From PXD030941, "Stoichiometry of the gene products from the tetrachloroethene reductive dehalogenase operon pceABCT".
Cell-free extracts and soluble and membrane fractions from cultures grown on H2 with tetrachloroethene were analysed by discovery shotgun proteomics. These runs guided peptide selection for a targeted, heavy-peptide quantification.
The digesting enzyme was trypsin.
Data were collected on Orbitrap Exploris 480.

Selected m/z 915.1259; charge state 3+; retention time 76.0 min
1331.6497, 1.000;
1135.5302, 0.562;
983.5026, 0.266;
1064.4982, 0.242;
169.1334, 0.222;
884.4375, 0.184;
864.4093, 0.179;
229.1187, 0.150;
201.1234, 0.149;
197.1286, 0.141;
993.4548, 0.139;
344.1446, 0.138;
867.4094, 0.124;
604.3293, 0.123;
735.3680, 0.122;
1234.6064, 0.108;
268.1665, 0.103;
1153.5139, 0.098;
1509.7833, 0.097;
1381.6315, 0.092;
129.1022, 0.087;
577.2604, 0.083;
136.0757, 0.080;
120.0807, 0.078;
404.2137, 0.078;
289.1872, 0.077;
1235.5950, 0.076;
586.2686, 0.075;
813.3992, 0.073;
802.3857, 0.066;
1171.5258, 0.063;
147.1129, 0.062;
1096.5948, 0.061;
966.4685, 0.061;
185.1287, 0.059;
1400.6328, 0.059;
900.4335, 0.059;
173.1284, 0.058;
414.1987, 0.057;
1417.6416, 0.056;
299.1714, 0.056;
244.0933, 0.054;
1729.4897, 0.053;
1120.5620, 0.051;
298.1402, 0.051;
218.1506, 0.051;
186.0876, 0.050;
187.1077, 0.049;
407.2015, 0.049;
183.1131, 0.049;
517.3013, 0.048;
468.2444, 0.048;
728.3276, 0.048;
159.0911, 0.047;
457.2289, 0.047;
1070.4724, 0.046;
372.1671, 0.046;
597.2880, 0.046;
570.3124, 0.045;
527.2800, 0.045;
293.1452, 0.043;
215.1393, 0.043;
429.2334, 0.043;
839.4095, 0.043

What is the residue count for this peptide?
Peptide length = 26 residues.

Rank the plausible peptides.
1) VEDLLNEAVLANMPVAAEEMSLDAAK (99%)

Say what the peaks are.
mz,ion
129.1022,y1-H2O
147.1129,y1
169.1334,int. PV-CO
185.1287,int. LA
186.0876,int. AN
197.1286,int. PV
201.1234,a2
218.1506,y2
229.1187,b2
244.0933,int. NE
268.1665,int. PVA
289.1872,y3
299.1714,int. LAN
344.1446,b3
404.2137,y4
414.1987,int. NEAV
429.2334,a4
457.2289,b4
468.2444,int. PVAAE
517.3013,y5
570.3124,b5
597.2880,int. PVAAEE
604.3293,y6
735.3680,y7
813.3992,b7
864.4093,y8
867.4094,b8-NH3
884.4375,b8
966.4685,b9-NH3
983.5026,b9
993.4548,y9
1064.4982,y10
1096.5948,b10
1135.5302,y11
1234.6064,y12
1331.6497,y13

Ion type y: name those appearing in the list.
y1, y2, y3, y4, y5, y6, y7, y8, y9, y10, y11, y12 and y13.

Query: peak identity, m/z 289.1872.
At m/z 289.1872: y3, corresponding to the last 3 residues (AAK), charge 1+.

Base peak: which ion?
m/z 1331.6497, ion y13, the last 13 residues (PVAAEEMSLDAAK), charge 1+.

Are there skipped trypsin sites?
Missed sites: 0.